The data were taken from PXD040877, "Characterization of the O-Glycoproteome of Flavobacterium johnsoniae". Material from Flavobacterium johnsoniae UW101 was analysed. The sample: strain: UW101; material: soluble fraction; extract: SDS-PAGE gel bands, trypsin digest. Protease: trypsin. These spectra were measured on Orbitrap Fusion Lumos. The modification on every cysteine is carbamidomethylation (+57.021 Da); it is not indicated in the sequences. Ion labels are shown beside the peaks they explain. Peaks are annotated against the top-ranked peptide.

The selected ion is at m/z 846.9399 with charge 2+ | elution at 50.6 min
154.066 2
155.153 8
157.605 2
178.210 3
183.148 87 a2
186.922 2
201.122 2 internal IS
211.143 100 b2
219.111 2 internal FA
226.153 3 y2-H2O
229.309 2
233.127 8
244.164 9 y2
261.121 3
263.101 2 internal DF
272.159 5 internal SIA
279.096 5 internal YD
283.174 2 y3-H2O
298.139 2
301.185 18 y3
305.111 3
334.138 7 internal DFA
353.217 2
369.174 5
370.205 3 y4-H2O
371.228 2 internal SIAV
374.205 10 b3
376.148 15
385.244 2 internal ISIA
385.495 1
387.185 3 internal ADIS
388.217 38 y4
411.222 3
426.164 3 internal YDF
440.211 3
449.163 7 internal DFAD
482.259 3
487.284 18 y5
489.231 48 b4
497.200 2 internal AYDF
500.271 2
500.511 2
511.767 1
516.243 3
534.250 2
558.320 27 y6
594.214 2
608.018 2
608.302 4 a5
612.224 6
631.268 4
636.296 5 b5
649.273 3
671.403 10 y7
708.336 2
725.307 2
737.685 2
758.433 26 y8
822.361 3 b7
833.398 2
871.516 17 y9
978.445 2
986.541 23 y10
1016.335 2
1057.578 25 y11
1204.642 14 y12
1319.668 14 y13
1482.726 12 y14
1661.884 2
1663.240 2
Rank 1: [+26.0157]-IAYDFADISIAVSGPK (prob. 85%) / another sequence or form (prob. 15%)
Modified residues: an acetaldehyde adduct on the N-terminus; Error: -7.0 ppm; Explained intensity: 84%; Bond coverage: 13 of 15; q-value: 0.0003; Organism: Flavobacterium johnsoniae; Neutral mass: 1691.865 Da; Residues the ladder does not order: I1-A2, P15-K16